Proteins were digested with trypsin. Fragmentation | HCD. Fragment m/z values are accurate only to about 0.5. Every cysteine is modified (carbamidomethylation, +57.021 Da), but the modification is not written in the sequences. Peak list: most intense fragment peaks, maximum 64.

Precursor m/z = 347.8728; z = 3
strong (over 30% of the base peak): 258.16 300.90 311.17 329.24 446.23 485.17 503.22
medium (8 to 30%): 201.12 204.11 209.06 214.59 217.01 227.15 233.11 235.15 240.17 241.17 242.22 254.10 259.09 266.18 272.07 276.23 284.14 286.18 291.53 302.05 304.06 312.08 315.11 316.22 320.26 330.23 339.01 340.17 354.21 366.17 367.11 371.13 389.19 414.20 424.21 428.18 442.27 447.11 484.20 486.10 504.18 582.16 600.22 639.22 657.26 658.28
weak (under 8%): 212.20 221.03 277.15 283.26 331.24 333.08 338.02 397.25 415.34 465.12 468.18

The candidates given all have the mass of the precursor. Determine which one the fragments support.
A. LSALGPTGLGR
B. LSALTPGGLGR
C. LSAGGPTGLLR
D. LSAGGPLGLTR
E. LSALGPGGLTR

Choice E (LSALGPGGLTR).

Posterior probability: 99%
Explained peaks: b2 = 201.12, b3-H2O = 254.10, y2-H2O = 258.16, b3 = 272.07, y6²⁺ = 300.90, y7²⁺ = 329.24, y3 = 389.19, y4-H2O = 428.18, b5 = 442.27, y4 = 446.23, y4 isotope = 447.11, y5 = 503.22, y5 isotope = 504.18, y6 = 600.22, y7 = 657.26, y7 isotope = 658.28